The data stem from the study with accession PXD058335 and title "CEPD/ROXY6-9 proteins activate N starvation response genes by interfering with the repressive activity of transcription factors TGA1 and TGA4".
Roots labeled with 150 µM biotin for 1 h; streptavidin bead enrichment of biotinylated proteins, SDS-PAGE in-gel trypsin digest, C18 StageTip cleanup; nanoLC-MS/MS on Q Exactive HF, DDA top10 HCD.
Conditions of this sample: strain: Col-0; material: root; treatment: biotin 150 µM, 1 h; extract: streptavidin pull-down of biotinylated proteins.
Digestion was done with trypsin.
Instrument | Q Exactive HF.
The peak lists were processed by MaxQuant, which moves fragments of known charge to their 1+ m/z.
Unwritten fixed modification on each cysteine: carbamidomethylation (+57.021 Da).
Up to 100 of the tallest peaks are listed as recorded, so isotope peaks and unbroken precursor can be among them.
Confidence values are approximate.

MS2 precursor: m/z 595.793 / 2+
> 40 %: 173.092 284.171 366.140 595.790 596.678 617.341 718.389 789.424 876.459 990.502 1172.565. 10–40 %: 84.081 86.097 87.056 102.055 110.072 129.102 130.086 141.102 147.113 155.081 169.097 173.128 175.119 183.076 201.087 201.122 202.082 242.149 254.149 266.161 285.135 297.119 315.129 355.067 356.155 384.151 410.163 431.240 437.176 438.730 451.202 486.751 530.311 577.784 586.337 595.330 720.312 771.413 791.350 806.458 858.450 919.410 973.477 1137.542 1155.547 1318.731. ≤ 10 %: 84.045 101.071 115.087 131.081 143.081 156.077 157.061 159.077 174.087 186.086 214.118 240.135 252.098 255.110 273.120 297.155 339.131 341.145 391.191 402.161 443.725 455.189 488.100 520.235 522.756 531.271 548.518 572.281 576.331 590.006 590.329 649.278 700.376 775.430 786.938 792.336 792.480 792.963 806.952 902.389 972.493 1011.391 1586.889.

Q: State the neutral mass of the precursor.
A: 1189.571 Da, obtained as 2 × (m/z − 1.00728).

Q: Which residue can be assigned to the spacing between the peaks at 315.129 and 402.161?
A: Peak-to-peak difference 87.032; matches serine (S), residue mass 87.032.

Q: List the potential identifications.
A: EANSATSVFHK
Confidence: almost certain, 99%
Alternative assignments: n/a

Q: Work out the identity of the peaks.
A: immonium E-H2O = 84.045 | immonium K-NH3 = 84.081 | immonium N = 87.056 | a1 = 102.055 | immonium H = 110.072 | y1-H2O = 129.102 | y1-NH3 = 130.086 | int SA-CO = 131.081 | y1 = 147.113 | int SA = 159.077 | a2 = 173.092 | int NS-CO = 174.087 | b2-H2O = 183.076 | int AN = 186.086 | b2 = 201.087 | int NS = 202.082 | int ANS-H2O = 255.110 | y2-H2O = 266.161 | int ANS = 273.120 | y2 = 284.171 | int FH = 285.135 | b3-H2O = 297.119 | b3 = 315.129 | b4-H2O = 384.151 | b4 = 402.161 | y3 = 431.240 | y8 2+ = 438.730 | b5-H2O = 455.189 | y9-H2O 2+ = 486.751 | y10-NH3 2+ = 522.756 | y4 = 530.311 | y10 2+ = 531.271 | precursor 2+ = 595.790 | y5 = 617.341 | y6-H2O = 700.376 | y6 = 718.389 | y7-H2O = 771.413 | y7 = 789.424 | y8-H2O = 858.450 | y8 = 876.459 | y9-H2O = 972.493 | y9-NH3 = 973.477 | y9 = 990.502